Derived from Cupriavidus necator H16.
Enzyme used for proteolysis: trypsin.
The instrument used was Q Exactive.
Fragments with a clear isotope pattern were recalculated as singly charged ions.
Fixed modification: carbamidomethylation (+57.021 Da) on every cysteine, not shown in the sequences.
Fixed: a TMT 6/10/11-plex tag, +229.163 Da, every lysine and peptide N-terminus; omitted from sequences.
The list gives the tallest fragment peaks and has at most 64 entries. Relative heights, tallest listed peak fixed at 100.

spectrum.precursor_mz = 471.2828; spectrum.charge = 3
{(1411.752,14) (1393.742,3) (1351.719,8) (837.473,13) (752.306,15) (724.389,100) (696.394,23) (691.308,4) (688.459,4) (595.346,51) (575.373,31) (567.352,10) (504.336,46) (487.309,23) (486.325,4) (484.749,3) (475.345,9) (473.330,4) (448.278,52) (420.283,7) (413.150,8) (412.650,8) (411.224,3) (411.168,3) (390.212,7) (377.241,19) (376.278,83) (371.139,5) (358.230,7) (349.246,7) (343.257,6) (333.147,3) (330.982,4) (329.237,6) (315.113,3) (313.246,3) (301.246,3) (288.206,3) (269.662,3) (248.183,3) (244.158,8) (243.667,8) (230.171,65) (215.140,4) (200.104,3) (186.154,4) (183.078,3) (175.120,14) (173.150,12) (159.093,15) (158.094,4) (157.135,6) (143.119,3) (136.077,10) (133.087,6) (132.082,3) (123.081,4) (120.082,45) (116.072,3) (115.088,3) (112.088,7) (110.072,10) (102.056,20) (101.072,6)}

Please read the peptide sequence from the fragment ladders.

With m/z 471.2828 and charge 3+, the precursor has a neutral mass of 1410.827 Da.

With water plus a proton (19.018) as the starting point, the y ladder from the C-terminus reads:
y1 376.278: +357.260 = K(+229.16)
y2 504.336: +128.058 = Q
y3 575.373: +71.037 = A
y4 688.459: +113.086 = L/I
From the last y ion to the intact peptide (MH+): 723.37 = a gap (residues unknown)

The b ions, taken from the N-terminus, build up from a proton (1.007):
b1 377.241: +376.234 = F with the terminal +229.16
b2 448.278: +71.037 = A
b3 595.346: +147.068 = F
b4 724.389: +129.043 = E
b5 837.473: +113.084 = L/I
From the final b ion to the full peptide (MH+, water subtracted): 556.35 = a gap (residues unknown)

The sequence assigned to this spectrum is FAFELAQK, and its computed mass is 1410.828 Da. Note that the steps do not separate L from I.

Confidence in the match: confident
Annotated peaks:
- 101.072: imm. Q
- 102.056: imm. E
- 120.082: imm. F
- 200.104: int(AQ)
- 230.171: tag ion
- 244.158: y2-NH3++
- 349.246: a1+
- 376.278: y1+
- 377.241: b1+
- 420.283: a2+
- 448.278: b2+
- 486.325: y2-H2O+
- 487.309: y2-NH3+
- 504.336: y2+
- 567.352: a3+
- 575.373: y3+
- 595.346: b3+
- 688.459: y4+
- 696.394: a4+
- 724.389: b4+
- 837.473: b5+